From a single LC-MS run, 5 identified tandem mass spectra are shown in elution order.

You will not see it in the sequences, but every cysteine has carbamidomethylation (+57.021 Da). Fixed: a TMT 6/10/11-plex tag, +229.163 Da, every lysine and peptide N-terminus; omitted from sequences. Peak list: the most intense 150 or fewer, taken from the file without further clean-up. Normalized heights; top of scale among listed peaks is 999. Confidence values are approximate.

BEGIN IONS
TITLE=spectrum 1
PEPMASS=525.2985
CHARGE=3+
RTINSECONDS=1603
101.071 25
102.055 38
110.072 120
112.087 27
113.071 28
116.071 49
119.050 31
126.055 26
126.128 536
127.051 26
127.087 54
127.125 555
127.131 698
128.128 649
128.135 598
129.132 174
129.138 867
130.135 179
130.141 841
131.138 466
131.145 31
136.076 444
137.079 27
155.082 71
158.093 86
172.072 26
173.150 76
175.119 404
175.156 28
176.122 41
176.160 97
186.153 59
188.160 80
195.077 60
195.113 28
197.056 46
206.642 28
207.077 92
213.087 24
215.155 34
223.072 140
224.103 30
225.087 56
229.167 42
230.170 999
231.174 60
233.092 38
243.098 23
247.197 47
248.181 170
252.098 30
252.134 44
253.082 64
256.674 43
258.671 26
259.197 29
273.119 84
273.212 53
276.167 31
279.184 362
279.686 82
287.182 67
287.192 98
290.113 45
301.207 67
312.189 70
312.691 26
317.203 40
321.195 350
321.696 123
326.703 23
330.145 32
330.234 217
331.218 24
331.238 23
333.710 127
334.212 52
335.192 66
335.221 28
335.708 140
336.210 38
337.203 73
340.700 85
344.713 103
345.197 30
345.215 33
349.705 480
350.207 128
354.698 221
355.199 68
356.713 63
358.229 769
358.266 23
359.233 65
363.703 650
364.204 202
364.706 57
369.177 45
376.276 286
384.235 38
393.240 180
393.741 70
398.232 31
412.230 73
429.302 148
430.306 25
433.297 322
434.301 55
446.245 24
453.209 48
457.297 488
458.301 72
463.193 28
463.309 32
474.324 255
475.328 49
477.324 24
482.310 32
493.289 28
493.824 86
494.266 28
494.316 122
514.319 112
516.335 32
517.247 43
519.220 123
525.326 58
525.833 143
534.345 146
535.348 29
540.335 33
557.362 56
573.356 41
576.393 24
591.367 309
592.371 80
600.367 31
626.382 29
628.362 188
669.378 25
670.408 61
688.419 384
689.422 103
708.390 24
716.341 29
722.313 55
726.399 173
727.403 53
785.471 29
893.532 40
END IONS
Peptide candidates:
* GAIMEGPPGTGK with an M+1 precursor, 90%
Cleavages seen: 8 of 11; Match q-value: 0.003; Residues the ladder does not order: I3-G6
Annotation: 376.28 y1, 433.30 y2, 534.35 y3, 591.37 y4, 688.42 y5, 344.71 y5^2, 785.47 y6, 393.24 y6^2, 287.19 b1, 358.23 b2, 358.27 y1-18, 516.34 y3-18, 258.67 y3-18^2, 573.36 y4-18, 287.18 y4-18^2, 670.41 y5-18, 335.71 y5-18^2, 384.24 y6-18^2, 259.20 a1, 330.23 a2, 252.13 GPP internal, 102.06 imm(E), 230.17 whole tag, 126.13 reporter, 127.13 reporter, 127.13 reporter, 128.13 reporter, 128.14 reporter, 129.13 reporter, 129.14 reporter, 130.14 reporter, 130.14 reporter, 131.14 reporter, 131.15 reporter, 231.17 whole tag 13C, 331.24 a2 13C, 336.21 y5-18^2 13C, 345.22 y5^2 13C, 359.23 b2 13C, 393.74 y6^2 13C, 434.30 y2 13C, 535.35 y3 13C, 592.37 y4 13C, 689.42 y5 13C

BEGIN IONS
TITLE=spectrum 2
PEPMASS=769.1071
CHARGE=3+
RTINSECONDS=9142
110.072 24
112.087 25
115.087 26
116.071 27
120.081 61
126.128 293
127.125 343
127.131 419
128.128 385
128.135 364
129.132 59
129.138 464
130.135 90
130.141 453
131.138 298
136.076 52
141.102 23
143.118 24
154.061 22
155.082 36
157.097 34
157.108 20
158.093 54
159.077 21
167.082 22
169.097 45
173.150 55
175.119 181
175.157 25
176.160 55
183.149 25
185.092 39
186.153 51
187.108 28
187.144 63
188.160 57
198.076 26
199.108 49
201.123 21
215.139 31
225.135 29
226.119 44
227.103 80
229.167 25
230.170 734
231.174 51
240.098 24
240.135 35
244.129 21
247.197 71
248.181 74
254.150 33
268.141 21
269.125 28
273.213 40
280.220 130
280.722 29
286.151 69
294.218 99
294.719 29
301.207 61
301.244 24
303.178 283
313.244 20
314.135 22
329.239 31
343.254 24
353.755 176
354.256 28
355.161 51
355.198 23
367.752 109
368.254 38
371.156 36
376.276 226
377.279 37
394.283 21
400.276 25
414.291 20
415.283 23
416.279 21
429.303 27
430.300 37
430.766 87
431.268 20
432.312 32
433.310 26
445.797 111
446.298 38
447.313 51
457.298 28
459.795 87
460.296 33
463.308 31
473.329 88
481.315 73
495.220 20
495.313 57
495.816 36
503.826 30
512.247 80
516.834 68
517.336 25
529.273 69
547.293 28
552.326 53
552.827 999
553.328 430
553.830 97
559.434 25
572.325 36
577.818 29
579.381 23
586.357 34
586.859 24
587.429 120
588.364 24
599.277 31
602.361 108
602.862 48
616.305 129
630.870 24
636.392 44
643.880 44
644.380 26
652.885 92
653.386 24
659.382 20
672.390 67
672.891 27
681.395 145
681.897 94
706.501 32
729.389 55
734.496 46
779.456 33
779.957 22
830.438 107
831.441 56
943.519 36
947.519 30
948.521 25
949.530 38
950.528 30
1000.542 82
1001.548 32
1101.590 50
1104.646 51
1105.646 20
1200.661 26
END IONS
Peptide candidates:
* KFPSADVTGITISPEQR with an M+1 precursor, 99%
Cleavages seen: 15 of 16; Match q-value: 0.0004; Residues the ladder does not order: P14-E15
Annotation: 175.12 y1, 303.18 y2, 529.27 y4, 616.31 y5, 729.39 y6, 830.44 y7, 943.52 y8, 1000.54 y9, 1101.59 y10, 1200.66 y11, 587.43 b1, 294.22 b1^2, 734.50 b2, 367.75 b2^2, 416.28 b3^2, 459.80 b4^2, 495.31 b5^2, 1104.65 b6, 552.83 b6^2, 602.36 b7^2, 652.89 b8^2, 681.40 b9^2, 157.11 y1-18, 158.09 y1-17, 286.15 y2-17, 512.25 y4-17, 599.28 y5-17, 643.88 b8-18^2, 672.39 b9-18^2, 779.46 b11-18^2, 559.43 a1, 706.50 a2, 157.10 PS-28 internal, 159.08 SA internal, 167.08 PS-18 internal, 185.09 PS internal, 187.14 IT-28 internal, 199.11 PE-28 internal, 201.12 VT internal, 215.14 IT internal, 227.10 PE internal, 314.14 SPE internal, 355.16 PEQ internal, 371.16 PSAD internal, 112.09 imm(R-17), 120.08 imm(F), 230.17 whole tag, 126.13 reporter, 127.13 reporter, 127.13 reporter, 128.13 reporter, 128.14 reporter, 129.13 reporter, 129.14 reporter, 130.14 reporter, 130.14 reporter, 131.14 reporter, 231.17 whole tag 13C, 294.72 b1^2 13C, 368.25 b2^2 13C, 460.30 b4^2 13C, 495.82 b5^2 13C, 553.33 b6^2 13C, 553.83 b6^2 13C2, 602.86 b7^2 13C, 644.38 b8-18^2 13C, 653.39 b8^2 13C, 672.89 b9-18^2 13C, 681.90 b9^2 13C, 779.96 b11-18^2 13C, 831.44 y7 13C, 1001.55 y9 13C, 1105.65 b6 13C

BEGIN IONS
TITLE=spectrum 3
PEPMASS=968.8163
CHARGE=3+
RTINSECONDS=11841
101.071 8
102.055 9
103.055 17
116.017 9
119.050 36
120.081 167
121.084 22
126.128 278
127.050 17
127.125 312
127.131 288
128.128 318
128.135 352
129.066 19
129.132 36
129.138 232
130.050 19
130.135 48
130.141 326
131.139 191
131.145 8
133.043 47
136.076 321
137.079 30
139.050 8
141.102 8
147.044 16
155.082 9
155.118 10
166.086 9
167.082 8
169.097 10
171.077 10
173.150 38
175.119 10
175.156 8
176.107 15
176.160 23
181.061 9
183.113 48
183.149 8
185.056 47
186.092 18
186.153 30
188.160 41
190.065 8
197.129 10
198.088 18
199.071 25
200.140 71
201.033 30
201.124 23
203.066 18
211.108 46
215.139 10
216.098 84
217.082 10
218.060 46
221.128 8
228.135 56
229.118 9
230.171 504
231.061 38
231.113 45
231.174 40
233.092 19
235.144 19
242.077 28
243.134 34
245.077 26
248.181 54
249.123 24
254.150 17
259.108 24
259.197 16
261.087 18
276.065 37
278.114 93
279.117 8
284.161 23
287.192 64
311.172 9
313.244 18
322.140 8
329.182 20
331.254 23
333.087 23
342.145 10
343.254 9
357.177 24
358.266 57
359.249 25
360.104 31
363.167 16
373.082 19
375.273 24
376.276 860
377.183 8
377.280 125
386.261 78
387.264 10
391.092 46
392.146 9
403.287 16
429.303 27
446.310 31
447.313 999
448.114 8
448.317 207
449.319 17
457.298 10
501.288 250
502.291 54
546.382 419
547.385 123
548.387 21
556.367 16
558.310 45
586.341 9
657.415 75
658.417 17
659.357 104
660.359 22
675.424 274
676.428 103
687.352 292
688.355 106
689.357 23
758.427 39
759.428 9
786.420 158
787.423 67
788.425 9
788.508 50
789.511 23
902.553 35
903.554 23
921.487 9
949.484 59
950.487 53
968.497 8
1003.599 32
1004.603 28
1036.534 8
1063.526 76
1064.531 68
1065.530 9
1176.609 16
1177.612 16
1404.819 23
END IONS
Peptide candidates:
* GVDGEVYNIGCDDEFTNLEVAK with an M+2 precursor, 99%
Cleavages seen: 16 of 21; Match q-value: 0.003; Residues the ladder does not order: G10-F15
Annotation: 376.28 y1, 447.31 y2, 546.38 y3, 675.42 y4, 788.51 y5, 902.55 y6, 1003.60 y7, 287.19 b1, 386.26 b2, 501.29 b3, 558.31 b4, 687.35 b5, 786.42 b6, 949.48 b7, 1063.53 b8, 1176.61 b9, 359.25 y1-17, 429.30 y2-18, 657.42 y4-18, 259.20 a1, 358.27 a2, 659.36 a5, 758.43 a6, 921.49 a7, 190.07 GC-28 internal, 198.09 TN-18 internal, 200.14 NI-28 internal, 201.12 EV-28 internal, 203.07 DD-28 internal, 211.11 EV-18 internal, 215.14 LE-28 internal, 216.10 TN internal, 217.08 DE-28 internal, 218.06 GC internal, 221.13 FT-28 internal, 228.14 NI internal, 229.12 EV internal, 231.06 DD internal, 231.11 FT-18 internal, 243.13 LE internal, 245.08 DE internal, 249.12 FT internal, 276.07 CD internal, 278.11 YN internal, 311.17 TNL-18 internal, 329.18 TNL internal, 333.09 GCD internal, 357.18 NLE internal, 360.10 DDE internal, 363.17 FTN internal, 377.18 VYN internal, 391.09 CDD internal, 392.15 DEF internal, 448.11 GCDD internal, 102.06 imm(E), 120.08 imm(F), 133.04 imm(C(cam)), 136.08 imm(Y), 230.17 whole tag, 126.13 reporter, 127.13 reporter, 127.13 reporter, 128.13 reporter, 128.14 reporter, 129.13 reporter, 129.14 reporter, 130.14 reporter, 130.14 reporter, 131.14 reporter, 131.15 reporter, 121.08 imm(F) 13C, 137.08 imm(Y) 13C, 231.17 whole tag 13C, 279.12 YN internal 13C, 377.28 y1 13C, 387.26 b2 13C, 448.32 y2 13C, 449.32 y2 13C2, 502.29 b3 13C, 547.39 y3 13C, 548.39 y3 13C2, 658.42 y4-18 13C, 660.36 a5 13C, 676.43 y4 13C, 688.36 b5 13C, 689.36 b5 13C2, 759.43 a6 13C, 787.42 b6 13C, 788.43 b6 13C2, 789.51 y5 13C, 903.55 y6 13C, 950.49 b7 13C, 1004.60 y7 13C, 1064.53 b8 13C, 1065.53 b8 13C2, 1177.61 b9 13C

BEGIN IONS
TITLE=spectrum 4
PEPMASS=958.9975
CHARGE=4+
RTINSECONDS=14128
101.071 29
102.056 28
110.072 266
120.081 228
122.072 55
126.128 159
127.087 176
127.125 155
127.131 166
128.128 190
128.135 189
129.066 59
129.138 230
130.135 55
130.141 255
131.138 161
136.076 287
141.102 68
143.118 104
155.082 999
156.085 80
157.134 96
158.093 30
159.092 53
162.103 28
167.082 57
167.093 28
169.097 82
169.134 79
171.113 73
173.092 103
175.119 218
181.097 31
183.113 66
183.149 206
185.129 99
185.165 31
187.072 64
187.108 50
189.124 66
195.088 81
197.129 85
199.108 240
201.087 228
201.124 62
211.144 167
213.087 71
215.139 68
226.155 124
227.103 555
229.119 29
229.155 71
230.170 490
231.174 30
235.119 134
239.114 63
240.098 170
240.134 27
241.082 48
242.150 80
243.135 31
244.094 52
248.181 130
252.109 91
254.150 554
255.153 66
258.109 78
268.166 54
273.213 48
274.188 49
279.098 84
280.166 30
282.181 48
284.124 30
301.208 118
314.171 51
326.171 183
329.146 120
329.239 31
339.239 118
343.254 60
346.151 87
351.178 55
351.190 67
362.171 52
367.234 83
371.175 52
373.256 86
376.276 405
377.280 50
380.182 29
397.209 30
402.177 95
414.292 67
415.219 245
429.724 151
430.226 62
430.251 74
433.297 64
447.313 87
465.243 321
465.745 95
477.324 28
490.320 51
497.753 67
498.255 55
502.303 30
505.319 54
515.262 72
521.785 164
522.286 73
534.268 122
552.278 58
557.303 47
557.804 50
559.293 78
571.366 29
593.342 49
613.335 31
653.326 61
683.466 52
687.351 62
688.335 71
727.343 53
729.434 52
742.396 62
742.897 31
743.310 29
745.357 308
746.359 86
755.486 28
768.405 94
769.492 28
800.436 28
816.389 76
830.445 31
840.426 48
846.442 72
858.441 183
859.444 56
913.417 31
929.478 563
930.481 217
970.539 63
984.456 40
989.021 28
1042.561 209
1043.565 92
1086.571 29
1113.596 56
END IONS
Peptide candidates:
* AEEEGIAIAEQLAGLGGHVNYDAIPGVIYTHPEVA, 90%
Cleavages seen: 15 of 34; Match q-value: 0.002; Residues the ladder does not order: E10-V27, P32-E33, V34-A35
Annotation: 189.12 y2, 415.22 y4, 552.28 y5, 653.33 y6, 816.39 y7, 465.24 y8^2, 301.21 b1, 430.25 b2, 559.29 b3, 688.34 b4, 745.36 b5, 858.44 b6, 929.48 b7, 1042.56 b8, 1113.60 b9, 171.11 y2-18, 397.21 y4-18, 534.27 y5-18, 727.34 b5-18, 840.43 b6-18, 1086.57 b20-17^2, 273.21 a1, 830.45 a6, 242.15 GIA internal, 252.11 GGH internal, 254.15 PGV internal, 268.17 IPG internal, 282.18 AIP internal, 314.17 IAE internal, 326.17 PEV internal, 329.15 AEQ internal, 351.18 HVN internal, 367.23 IPGV internal, 402.18 YTH internal, 515.26 IYTH internal, 101.07 imm(Q), 102.06 imm(E), 110.07 imm(H), 136.08 imm(Y), 230.17 whole tag, 126.13 reporter, 127.13 reporter, 127.13 reporter, 128.13 reporter, 128.14 reporter, 129.14 reporter, 130.14 reporter, 130.14 reporter, 131.14 reporter, 231.17 whole tag 13C, 255.15 PGV internal 13C, 465.75 y8^2 13C, 746.36 b5 13C, 859.44 b6 13C, 930.48 b7 13C, 1043.57 b8 13C

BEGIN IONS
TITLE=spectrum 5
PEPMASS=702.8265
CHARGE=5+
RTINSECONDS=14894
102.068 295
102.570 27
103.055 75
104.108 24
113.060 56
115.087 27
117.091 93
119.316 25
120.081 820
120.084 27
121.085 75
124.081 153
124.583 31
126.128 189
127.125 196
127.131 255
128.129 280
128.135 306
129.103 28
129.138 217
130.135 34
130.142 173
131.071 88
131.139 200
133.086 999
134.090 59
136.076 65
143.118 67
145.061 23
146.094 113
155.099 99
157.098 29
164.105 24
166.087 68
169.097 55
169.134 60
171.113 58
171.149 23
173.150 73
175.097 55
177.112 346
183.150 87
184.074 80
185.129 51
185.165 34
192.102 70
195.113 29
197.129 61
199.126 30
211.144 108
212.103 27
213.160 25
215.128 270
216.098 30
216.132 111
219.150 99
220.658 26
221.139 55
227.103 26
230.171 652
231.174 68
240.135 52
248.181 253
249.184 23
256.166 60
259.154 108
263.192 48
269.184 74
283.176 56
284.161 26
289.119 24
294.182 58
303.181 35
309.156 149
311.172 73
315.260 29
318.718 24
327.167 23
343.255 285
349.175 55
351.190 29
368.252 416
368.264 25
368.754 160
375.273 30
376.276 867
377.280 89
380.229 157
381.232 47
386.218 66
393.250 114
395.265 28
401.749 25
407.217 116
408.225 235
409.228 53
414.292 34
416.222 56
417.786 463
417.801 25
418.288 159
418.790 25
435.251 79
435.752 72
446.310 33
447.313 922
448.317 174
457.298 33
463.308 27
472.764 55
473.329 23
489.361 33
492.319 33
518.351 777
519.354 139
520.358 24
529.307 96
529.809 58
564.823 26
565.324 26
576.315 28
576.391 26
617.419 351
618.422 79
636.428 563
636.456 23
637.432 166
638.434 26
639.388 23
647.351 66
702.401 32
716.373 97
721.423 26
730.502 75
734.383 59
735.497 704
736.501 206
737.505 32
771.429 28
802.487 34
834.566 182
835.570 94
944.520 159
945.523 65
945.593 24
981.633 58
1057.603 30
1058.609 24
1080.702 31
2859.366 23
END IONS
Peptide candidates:
* LPPVVVFVPPNVPAASPLLAADGLSGALVAAK with an M+1 precursor, 90%
Cleavages seen: 12 of 31; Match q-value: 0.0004; Residues the ladder does not order: P2-V4, P9-L24, S25-A27
Annotation: 376.28 y1, 447.31 y2, 518.35 y3, 617.42 y4, 730.50 y5, 945.59 y8, 343.26 b1, 636.43 b4, 735.50 b5, 834.57 b6, 981.63 b7, 1080.70 b8, 315.26 a1, 143.12 GL-28 internal, 145.06 SG internal, 169.10 PA internal, 169.13 PV-28 internal, 171.11 GL internal, 183.15 PL-28 internal, 185.13 LA internal, 185.17 LV-28 internal, 195.11 PP internal, 197.13 PV internal, 211.14 PL internal, 212.10 PN internal, 213.16 LV internal, 216.10 SGA internal, 240.14 PAA internal, 256.17 LAA internal, 294.18 PPV internal, 309.16 PPN internal, 311.17 PNV internal, 327.17 PAAS internal, 393.25 PPVV internal, 395.27 PVVV internal, 408.23 VPPN internal, 492.32 PPVVV internal, 576.32 PPNVPA internal, 639.39 PPVVVF internal, 120.08 imm(F), 230.17 whole tag, 126.13 reporter, 127.13 reporter, 127.13 reporter, 128.13 reporter, 128.14 reporter, 129.14 reporter, 130.14 reporter, 130.14 reporter, 131.14 reporter, 121.09 imm(F) 13C, 231.17 whole tag 13C, 377.28 y1 13C, 409.23 VPPN internal 13C, 448.32 y2 13C, 519.35 y3 13C, 520.36 y3 13C2, 618.42 y4 13C, 637.43 b4 13C, 638.43 b4 13C2, 736.50 b5 13C, 737.51 b5 13C2, 835.57 b6 13C

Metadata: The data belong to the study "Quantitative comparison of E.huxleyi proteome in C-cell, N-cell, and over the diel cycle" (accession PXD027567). The biological material was derived from Emiliania huxleyi. Protease for the digest: trypsin. Spectra were acquired by HCD fragmentation; the instrument was Q Exactive HF.